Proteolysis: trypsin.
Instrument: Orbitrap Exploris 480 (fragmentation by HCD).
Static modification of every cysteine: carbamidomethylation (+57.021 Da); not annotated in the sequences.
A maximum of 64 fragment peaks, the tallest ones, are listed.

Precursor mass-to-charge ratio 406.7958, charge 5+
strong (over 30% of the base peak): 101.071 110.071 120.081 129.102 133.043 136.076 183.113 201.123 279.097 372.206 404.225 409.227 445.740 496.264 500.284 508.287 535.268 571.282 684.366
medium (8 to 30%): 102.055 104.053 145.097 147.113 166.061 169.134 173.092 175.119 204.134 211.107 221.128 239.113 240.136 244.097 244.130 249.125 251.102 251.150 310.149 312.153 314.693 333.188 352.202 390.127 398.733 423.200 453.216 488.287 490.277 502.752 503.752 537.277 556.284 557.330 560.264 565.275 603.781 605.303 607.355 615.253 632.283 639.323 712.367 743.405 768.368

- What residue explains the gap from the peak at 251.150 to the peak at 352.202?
  The residue matching the gap of 101.052 is threonine (T), residue mass 101.048.

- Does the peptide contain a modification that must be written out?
  None to report.

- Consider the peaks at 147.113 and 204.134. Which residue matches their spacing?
  The gap is 57.021, which matches glycine (G), residue mass 57.021.

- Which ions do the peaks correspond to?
  110.071 immonium H, 129.102 y(1)-H2O, 133.043 immonium C(cam), 136.076 immonium Y, 147.113 y(1), 204.134 y(2), 251.150 b(2), 352.202 b(3), 453.216 y(7)++, 490.277 b(5)-H2O, 502.752 y(8)++, 508.287 b(5), 560.264 y(9)++, 603.781 y(10)++, 605.303 y(5), 607.355 b(6), 768.368 y(6)

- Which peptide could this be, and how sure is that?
  IHTVGVCGSDVHYYTHGK - secure, 99%

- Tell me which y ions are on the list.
  y1, y2, y5, y6, y7, y8, y9 and y10.

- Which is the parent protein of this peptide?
  Sorbitol dehydrogenase, determined experimentally to be required for growth on sorbitol (sorD, Q1M604, Rhizobium johnstonii), residues 35 to 52 (other genes whose proteins hold it: 17).